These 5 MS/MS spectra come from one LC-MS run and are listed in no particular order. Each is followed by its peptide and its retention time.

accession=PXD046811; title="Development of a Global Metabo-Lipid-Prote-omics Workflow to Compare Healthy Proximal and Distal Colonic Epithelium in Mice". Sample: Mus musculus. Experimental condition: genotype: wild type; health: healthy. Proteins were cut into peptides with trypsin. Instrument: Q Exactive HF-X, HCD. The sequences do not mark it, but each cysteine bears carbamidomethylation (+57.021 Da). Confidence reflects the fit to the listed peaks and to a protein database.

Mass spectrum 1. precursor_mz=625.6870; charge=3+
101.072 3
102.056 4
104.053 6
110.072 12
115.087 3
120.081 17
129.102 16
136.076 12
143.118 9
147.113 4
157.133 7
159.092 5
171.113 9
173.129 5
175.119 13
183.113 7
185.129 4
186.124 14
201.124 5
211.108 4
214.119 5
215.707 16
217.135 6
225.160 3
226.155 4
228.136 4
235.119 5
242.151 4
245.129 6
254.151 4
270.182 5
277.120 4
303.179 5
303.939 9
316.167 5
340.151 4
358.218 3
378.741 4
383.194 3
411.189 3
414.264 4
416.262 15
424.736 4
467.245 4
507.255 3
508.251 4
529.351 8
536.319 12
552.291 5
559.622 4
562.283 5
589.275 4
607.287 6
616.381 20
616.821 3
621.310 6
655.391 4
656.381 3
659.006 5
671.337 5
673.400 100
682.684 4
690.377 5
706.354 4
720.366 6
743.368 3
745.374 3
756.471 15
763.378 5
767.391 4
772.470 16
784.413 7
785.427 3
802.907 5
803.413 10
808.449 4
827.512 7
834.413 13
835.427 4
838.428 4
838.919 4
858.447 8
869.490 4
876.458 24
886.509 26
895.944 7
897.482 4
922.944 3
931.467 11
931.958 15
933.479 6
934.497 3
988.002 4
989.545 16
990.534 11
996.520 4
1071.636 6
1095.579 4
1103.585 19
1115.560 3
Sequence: GLVPHN[Deamidated]GSLINVGSLLQR
Confidence in the match: 0.95
Annotated peaks: y1 at 175.119, y2 at 303.179, y3 at 416.262, y4 at 529.351, y5 at 616.381, y6 at 673.400, y7 at 772.470, y8 at 886.509, b2 at 171.113, b3 at 270.182, b8 at 763.378, b9 at 876.458, b10 at 989.545, b11 at 1103.585, b11^2 at 552.291, y6-H2O at 655.391, y8-NH3 at 869.490, b9-H2O at 858.447, a2 at 143.118, internal SL-CO at 173.129, internal SL-H2O at 183.113, internal NV-CO at 186.124, internal SL at 201.124, internal NV at 214.119, internal IN at 228.136, internal PH at 235.119, internal LQ at 242.151, internal PHN[Deamidated]GSL at 607.287, imm(Q) at 101.072, imm(H) at 110.072
RT (min): 102.6

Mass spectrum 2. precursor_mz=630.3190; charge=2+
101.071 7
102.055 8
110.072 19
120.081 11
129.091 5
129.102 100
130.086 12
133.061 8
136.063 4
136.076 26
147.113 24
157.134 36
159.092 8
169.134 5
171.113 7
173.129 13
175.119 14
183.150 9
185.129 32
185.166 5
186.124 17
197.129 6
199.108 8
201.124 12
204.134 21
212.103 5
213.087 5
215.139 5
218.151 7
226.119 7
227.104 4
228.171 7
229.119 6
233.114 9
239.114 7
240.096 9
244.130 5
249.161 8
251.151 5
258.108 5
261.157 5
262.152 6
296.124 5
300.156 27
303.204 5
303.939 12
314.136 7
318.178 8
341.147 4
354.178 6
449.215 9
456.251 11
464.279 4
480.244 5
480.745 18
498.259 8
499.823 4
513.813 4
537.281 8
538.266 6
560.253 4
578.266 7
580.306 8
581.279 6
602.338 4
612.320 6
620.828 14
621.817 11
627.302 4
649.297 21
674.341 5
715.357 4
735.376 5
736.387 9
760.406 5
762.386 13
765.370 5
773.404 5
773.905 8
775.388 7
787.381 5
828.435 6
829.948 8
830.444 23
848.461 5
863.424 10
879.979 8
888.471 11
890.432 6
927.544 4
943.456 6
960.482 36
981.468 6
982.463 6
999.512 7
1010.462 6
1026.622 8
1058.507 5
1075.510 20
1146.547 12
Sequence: IADPTLAEMGKN
Confidence in the match: 0.99
Annotated peaks: y1 at 133.061, y2 at 261.157, y3 at 318.178, y4 at 449.215, y5 at 578.266, y6 at 649.297, y7 at 762.386, y8 at 863.424, y9 at 960.482, y9^2 at 480.745, y10 at 1075.510, y11 at 1146.547, b2 at 185.129, b3 at 300.156, b5 at 498.259, y2-NH3 at 244.130, y5-H2O at 560.253, y9-NH3 at 943.456, b5-H2O at 480.244, b10-H2O at 981.468, a2 at 157.134, internal DPT-H2O at 296.124, internal DPT at 314.136, imm(E) at 102.055
RT (min): 60.2

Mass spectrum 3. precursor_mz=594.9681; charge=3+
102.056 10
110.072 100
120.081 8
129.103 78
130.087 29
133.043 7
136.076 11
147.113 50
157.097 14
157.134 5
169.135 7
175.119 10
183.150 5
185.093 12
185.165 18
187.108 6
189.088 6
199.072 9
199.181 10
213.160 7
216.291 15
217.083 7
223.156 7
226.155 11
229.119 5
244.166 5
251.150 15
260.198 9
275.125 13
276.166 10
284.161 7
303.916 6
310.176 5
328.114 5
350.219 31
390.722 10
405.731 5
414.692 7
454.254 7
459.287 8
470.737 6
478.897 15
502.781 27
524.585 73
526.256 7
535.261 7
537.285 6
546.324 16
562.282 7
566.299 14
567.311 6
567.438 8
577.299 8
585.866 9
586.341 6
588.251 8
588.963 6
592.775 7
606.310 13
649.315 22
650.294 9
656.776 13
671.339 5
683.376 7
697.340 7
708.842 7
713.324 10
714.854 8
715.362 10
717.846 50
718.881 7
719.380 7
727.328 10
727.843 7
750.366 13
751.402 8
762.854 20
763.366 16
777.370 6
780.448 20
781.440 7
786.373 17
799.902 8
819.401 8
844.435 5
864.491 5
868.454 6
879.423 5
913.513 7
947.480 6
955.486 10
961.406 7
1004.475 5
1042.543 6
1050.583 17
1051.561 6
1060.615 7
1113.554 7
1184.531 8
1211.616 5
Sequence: SPVASVESASGETLHSPK
Confidence in the match: 0.99
Annotated peaks: y1 at 147.113, y2 at 244.166, y8 at 868.454, y9 at 955.486, y11 at 1113.554, y13^2 at 671.339, y14^2 at 714.854, y15^2 at 750.366, y16^2 at 799.902, b2 at 185.093, b3 at 284.161, y1-H2O at 129.103, y1-NH3 at 130.087, y2-H2O at 226.155, b15-H2O^2 at 717.846, a2 at 157.097, precursor-H2O^3 at 588.963, imm(E) at 102.056, imm(H) at 110.072, y14^2 13C at 715.362
RT (min): 55.3

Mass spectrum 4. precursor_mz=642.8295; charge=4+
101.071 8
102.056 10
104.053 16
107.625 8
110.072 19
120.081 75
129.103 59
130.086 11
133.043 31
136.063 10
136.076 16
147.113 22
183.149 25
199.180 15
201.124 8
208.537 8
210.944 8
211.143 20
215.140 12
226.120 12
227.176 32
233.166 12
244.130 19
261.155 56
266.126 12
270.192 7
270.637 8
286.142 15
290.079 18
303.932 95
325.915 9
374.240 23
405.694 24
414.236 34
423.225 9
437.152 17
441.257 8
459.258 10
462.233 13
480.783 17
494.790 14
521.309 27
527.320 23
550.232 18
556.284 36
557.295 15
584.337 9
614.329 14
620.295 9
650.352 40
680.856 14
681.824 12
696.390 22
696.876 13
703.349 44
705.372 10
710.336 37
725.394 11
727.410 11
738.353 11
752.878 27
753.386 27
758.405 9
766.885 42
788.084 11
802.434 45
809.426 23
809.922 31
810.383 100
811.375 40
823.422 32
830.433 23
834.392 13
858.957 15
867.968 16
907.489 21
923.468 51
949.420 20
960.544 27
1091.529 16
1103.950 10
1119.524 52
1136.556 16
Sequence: RIGNN[Deamidated]FMDGLKDGIILCEFINK
Confidence in the match: 0.95
Could also be: RIGN[Deamidated]NFMDGLKDGIILCEFINK [0.05]
Positional isomers that this scan does not fully resolve.
Annotated peaks for the leading candidate: y1 at 147.113, y2 at 261.155, y3 at 374.240, y4 at 521.309, y5 at 650.352, y6 at 810.383, y6^2 at 405.694, y7 at 923.468, y7^2 at 462.233, y12^2 at 725.394, b2 at 270.192, b4 at 441.257, b5 at 556.284, b6 at 703.349, b7 at 834.392, b8 at 949.420, b10 at 1119.524, b12^2 at 681.824, b13^2 at 710.336, b14^2 at 766.885, b15^2 at 823.422, y1-H2O at 129.103, y1-NH3 at 130.086, y2-NH3 at 244.130, y15-H2O^2 at 858.957, a10 at 1091.529, internal II-CO at 199.180, internal II at 227.176, internal DGL at 286.142, internal CE at 290.079, internal DGLK at 414.236, internal CEF at 437.152, internal LCEF at 550.232, imm(E) at 102.056, imm(M) at 104.053, imm(F) at 120.081, imm(C(cam)) at 133.043
RT (min): 113.7

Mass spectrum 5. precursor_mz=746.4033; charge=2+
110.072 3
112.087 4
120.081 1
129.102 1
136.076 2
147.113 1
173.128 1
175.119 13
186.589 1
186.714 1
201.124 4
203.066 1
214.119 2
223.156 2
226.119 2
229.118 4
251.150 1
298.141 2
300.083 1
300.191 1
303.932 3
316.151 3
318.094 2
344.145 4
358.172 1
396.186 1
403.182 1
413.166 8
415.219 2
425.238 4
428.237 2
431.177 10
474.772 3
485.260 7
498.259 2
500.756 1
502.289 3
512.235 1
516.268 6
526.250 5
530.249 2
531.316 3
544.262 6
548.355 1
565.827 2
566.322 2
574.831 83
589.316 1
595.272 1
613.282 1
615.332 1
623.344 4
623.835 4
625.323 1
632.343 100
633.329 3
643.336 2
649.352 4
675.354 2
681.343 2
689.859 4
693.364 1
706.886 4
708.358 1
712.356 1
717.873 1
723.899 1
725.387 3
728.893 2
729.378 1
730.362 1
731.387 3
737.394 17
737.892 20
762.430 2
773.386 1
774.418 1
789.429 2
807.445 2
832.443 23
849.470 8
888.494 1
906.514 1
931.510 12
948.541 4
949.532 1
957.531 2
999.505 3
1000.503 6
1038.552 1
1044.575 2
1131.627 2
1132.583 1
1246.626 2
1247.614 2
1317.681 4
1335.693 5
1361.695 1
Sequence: LDDSLVSLFGNRR
Confidence in the match: 0.99
Annotated peaks: y1 at 175.119, y4 at 502.289, y5 at 649.352, y7 at 849.470, y7^2 at 425.238, y8 at 948.541, y8^2 at 474.772, y9^2 at 531.316, y10^2 at 574.831, y11^2 at 632.343, y12^2 at 689.859, b2 at 229.118, b3 at 344.145, b4 at 431.177, b5 at 544.262, b6 at 643.336, b7 at 730.362, b12 at 1317.681, y3-NH3 at 428.237, y4-NH3 at 485.260, y7-NH3 at 832.443, y8-NH3 at 931.510, y10-NH3 at 1131.627, y10-H2O^2 at 565.827, y10-NH3^2 at 566.322, y11-H2O^2 at 623.344, y11-NH3^2 at 623.835, y12-NH3^2 at 681.343, b4-H2O at 413.166, b5-H2O at 526.250, b6-H2O at 625.323, b7-H2O at 712.356, a2 at 201.124, a3 at 316.151, a4 at 403.182, a5 at 516.268, a6 at 615.332, precursor-H2O^2 at 737.394, precursor-NH3^2 at 737.892, internal DS at 203.066, internal DDS-H2O at 300.083, internal SLV at 300.191, internal DDS at 318.094, internal DSLV at 415.219, imm(R-NH3) at 112.087, imm(F) at 120.081
RT (min): 112.4